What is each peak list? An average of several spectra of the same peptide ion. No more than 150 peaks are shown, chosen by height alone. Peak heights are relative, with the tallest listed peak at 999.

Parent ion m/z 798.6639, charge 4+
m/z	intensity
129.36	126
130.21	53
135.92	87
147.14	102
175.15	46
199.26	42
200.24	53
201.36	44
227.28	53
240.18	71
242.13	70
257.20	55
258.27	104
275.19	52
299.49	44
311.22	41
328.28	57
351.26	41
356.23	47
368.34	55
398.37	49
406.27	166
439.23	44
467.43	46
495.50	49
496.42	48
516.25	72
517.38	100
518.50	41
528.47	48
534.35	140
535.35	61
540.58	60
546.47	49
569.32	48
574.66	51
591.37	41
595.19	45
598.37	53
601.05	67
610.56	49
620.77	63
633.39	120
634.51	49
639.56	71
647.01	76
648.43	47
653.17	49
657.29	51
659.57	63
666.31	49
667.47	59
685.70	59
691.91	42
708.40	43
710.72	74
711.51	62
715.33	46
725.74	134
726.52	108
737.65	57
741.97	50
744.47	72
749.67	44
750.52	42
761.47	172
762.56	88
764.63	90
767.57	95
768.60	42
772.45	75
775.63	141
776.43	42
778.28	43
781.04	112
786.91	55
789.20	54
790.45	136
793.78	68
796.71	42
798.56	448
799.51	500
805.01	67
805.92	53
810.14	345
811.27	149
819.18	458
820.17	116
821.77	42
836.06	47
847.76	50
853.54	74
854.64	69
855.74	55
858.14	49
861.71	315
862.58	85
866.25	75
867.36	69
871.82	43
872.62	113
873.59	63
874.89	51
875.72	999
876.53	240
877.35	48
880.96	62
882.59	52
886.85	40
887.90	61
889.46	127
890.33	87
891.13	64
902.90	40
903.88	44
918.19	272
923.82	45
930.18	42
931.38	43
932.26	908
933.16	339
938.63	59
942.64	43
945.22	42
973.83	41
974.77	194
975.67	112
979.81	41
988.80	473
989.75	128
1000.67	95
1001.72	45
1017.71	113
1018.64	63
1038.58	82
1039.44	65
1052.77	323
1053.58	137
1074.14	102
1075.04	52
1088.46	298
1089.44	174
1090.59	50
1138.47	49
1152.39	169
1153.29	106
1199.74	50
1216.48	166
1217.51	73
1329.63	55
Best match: RANQGASQPRPEQESILLQAQQQVQMQK (99%)
PTMs: none | Backbone bonds with an ion: 15 of 27
Peak identities: 147.14 [y1]; 275.19 [y2]; 406.27 [y3]; 534.35 [y4]; 633.39 [y5]; 761.47 [y6]; 889.46 [y7]; 1017.71 [y8]; 598.37 [b6]; 775.63 [b14++]; 819.18 [b15++]; 875.72 [b16++]; 932.26 [b17++]; 988.80 [b18++]; 1052.77 [b19++]; 1152.39 [b21++]; 258.27 [y2-NH3]; 810.14 [b15-H2O++]; 200.24 [a2]; 1038.58 [a10]; 517.38 [b14+++ or y4-NH3]; 1088.46 [y9 or b20++]; 1216.48 [b22++ or y10]; 535.35 [y4 M+1]; 634.51 [y5 M+1]; 762.56 [y6 M+1]; 890.33 [y7 M+1]; 1018.64 [y8 M+1]

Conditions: In terms of species, the sample is from Zea mays. The technique used to fragment the peptides was HCD. Expect fragment mass errors of up to 0.5 m/z.